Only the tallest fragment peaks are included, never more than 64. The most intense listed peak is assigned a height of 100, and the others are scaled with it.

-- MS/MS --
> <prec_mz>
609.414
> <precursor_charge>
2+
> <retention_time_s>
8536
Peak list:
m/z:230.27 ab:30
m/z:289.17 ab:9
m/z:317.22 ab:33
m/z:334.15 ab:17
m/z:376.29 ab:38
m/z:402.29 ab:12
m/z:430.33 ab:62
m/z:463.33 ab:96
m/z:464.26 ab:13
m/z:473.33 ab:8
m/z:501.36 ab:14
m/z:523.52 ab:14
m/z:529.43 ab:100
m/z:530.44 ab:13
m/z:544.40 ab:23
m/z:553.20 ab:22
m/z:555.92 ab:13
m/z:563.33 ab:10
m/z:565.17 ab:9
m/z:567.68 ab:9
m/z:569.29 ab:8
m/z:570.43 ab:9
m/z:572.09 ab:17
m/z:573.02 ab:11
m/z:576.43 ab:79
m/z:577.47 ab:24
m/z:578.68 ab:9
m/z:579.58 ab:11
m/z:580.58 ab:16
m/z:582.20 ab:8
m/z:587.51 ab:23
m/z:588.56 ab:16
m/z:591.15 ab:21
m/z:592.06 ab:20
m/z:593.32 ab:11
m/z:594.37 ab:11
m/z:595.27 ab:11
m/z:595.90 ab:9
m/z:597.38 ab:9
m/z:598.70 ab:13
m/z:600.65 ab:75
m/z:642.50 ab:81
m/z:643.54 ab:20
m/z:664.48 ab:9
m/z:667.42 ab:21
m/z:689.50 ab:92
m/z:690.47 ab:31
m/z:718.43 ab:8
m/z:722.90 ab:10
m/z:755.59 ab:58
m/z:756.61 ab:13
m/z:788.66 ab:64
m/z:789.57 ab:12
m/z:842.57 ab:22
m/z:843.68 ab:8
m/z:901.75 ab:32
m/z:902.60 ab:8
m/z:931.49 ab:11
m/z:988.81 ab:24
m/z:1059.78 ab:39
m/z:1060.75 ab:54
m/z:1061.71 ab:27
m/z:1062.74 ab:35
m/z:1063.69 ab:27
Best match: [+229.1629]-SLVLISK[+229.1629]
Confidence: 50%
Other candidates: [+229.1629]-SLVLLSK[+229.1629] [50%]
I/L variants: identical fragment masses.
Neutral mass: 1216.813 Da
Annotation, taking the likeliest candidate: a1 = 289.17 | b1 = 317.22 | y1 = 376.29 | a2 = 402.29 | b2 = 430.33 | y2 = 463.33 | y2 iso1 = 464.26 | a3 = 501.36 | b3 = 529.43 | b3 iso1 = 530.44 | y3 = 576.43 | y3 iso1 = 577.47 | prec-H2O++ = 600.65 | b4 = 642.50 | b4 iso1 = 643.54 | y4 = 689.50 | y4 iso1 = 690.47 | b5 = 755.59 | b5 iso1 = 756.61 | y5 = 788.66 | y5 iso1 = 789.57 | b6 = 842.57 | b6 iso1 = 843.68 | y6 = 901.75 | y6 iso1 = 902.60

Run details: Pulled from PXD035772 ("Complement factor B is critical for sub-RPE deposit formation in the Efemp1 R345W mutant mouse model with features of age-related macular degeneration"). The analysed material came from Mus musculus. Protease used: trypsin. For these measurements the instrument was Orbitrap Fusion Lumos and fragmentation was done by CID. Fragment tolerance: 0.5 m/z.